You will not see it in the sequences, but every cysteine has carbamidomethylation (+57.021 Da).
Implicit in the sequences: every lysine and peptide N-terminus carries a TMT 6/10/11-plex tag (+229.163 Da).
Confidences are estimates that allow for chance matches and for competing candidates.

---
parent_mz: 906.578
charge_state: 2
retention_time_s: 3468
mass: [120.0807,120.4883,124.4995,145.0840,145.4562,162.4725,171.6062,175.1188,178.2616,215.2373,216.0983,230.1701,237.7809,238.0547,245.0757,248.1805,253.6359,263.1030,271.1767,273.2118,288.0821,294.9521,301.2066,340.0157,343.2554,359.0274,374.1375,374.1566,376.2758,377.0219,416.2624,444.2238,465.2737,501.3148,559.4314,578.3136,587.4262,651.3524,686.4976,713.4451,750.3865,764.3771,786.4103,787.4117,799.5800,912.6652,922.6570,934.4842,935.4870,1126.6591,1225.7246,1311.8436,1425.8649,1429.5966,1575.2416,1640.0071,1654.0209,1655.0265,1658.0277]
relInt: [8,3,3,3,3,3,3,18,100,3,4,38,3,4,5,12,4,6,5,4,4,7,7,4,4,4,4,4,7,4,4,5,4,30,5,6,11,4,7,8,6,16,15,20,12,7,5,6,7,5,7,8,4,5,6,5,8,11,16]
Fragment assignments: 175.1188 = y1; 501.3148 = y5; 787.4117 = y9; 1126.6591 = y12; 1225.7246 = y13; 587.4262 = b1; 686.4976 = b2; 799.5800 = b3; 912.6652 = b4; 1311.8436 = b9; 713.4451 = b11++; 271.1767 = y2-NH3; 559.4314 = a1; 230.1701 = intact tag
Top hit: KVLIIGGGDGGVLR, probability 0.99
Modified residues: only the fixed ones | Monoisotopic mass: 1811.1398 Da | Precursor neutral mass: 1811.141 Da | Residues the ladder does not order: G6-D9, V12-L13

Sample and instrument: This sample is of Cricetulus griseus origin. The sample: tmt channels: CHO-K1-IgG cells, CHL-YN-IgG cells, lung tissue (triplicates); fraction: 23. Proteins were proteolysed with trypsin. Instrument: Orbitrap Fusion Lumos, HCD.